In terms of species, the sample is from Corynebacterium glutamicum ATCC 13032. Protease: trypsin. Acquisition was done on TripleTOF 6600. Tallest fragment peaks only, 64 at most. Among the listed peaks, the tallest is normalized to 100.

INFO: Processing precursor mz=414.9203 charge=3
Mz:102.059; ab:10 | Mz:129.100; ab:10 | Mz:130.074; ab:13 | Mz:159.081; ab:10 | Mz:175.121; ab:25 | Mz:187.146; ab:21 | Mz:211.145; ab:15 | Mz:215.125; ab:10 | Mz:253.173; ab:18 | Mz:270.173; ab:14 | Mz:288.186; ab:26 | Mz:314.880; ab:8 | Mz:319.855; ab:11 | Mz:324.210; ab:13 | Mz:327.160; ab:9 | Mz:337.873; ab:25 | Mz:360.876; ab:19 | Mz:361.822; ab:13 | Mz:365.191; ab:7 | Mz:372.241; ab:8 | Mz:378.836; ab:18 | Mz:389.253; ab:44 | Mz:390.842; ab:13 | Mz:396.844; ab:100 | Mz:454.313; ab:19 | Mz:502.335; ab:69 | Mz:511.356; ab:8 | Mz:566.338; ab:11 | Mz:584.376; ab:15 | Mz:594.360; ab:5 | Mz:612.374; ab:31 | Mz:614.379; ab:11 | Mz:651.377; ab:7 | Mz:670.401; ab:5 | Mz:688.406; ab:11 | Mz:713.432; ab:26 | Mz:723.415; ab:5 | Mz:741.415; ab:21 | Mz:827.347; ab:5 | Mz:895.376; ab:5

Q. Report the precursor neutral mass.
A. 1241.739 Da, i.e. (m/z − 1.00728) × 3.

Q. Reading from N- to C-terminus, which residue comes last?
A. Arginine, written R.

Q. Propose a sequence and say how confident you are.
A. IRALTGELTLR
ID confidence: 99%

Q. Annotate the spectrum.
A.
502.34,y4
389.25,y3
612.37,b6
713.43,a7
175.12,y1
741.42,b7
454.31,b4
688.41,y6
670.40,y6-H2O
723.42,b7-H2O

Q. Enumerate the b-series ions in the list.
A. b4, b6 and b7.

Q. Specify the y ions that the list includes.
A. y1, y3, y4 and y6.

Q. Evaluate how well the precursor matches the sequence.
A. The calculated m/z is 414.9225, so the error is -5.2 ppm.